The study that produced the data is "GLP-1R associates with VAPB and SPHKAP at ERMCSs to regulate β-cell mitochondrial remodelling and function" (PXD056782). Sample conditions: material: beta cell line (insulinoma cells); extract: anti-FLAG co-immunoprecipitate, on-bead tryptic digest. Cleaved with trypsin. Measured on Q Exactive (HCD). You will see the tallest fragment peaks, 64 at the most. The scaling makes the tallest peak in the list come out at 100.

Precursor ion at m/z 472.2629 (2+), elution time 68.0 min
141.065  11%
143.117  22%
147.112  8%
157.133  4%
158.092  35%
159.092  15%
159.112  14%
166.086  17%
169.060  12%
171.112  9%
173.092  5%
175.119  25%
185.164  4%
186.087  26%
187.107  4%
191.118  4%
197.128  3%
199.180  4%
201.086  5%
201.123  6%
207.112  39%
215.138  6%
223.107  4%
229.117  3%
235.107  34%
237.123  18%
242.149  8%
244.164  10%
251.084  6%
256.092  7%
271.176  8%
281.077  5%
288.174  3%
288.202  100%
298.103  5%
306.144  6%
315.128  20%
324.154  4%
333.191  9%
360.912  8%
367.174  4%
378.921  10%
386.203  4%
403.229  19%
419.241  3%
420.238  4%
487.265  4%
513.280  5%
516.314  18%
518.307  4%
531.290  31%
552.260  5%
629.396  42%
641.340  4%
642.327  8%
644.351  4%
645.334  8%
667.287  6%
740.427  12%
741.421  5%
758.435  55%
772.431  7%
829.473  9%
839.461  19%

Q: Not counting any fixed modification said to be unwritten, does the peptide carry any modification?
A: No, nothing to report.

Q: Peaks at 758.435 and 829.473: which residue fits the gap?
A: They sit 71.038 apart, and that matches alanine (A) (residue mass 71.037).

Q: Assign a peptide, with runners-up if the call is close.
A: NAELIDLR (confidence 0.99)

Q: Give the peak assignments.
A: 288.202 is y2+, 758.435 is y6+, 629.396 is y5+, 158.092 is a2+, 186.087 is b2+, 175.119 is y1+, 315.128 is b3+, 403.229 is y3+, 516.314 is y4+, 169.060 is b2-NH3+, 740.427 is y6-H2O+, 829.473 is y7+, 271.176 is y2-NH3+, 201.123 is internal ID-CO, 298.103 is b3-NH3+, 201.086 is internal AE, 173.092 is internal AE-CO, 386.203 is y3-NH3+, 229.117 is internal ID

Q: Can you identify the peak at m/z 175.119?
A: It is y1+ at m/z 175.119: the last residue (R), charge 1+.

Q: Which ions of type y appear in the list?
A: y1, y2, y3, y4, y5, y6 and y7.

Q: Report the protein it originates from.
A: A-kinase anchoring protein 9 (Akap9, A0A0G2K548), residues 2010 to 2017.

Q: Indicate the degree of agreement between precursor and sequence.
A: Since the calculated m/z is 472.2640, the error works out to -2.3 ppm.